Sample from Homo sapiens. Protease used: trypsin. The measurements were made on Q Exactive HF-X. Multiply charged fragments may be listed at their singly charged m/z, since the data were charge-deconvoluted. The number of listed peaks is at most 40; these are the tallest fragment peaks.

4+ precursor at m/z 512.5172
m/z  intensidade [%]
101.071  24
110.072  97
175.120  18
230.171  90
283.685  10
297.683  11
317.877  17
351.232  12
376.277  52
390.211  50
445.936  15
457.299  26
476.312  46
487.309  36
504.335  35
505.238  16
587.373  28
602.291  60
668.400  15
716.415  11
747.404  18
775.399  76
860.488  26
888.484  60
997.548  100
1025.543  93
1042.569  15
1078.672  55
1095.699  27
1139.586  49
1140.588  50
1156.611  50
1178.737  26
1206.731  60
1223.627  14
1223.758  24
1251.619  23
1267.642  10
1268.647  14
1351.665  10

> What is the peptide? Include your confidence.
(+229.16)-RMEELHNQEM(+15.99)QK(+229.16)
Chance of being right: 99%

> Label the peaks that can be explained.
997.548 = a6, 110.072 = Imm-H, 1025.543 = b6, 230.171 = whole tag, 775.399 = b4, 888.484 = b5, 376.277 = y1, 1140.588 = b7 M+1, 1139.586 = b7, 487.309 = y2-NH3, 504.335 = y2, 587.373 = y3-CH4SO, 860.488 = a5, 101.071 = Imm-Q, 747.404 = a4, 1268.647 = b8 M+1, 716.415 = y4-CH4SO, 1267.642 = b8

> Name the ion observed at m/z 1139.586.
Peak at m/z 1139.586, assigned b7: the first 7 residues (RMEELHN), charge 1+.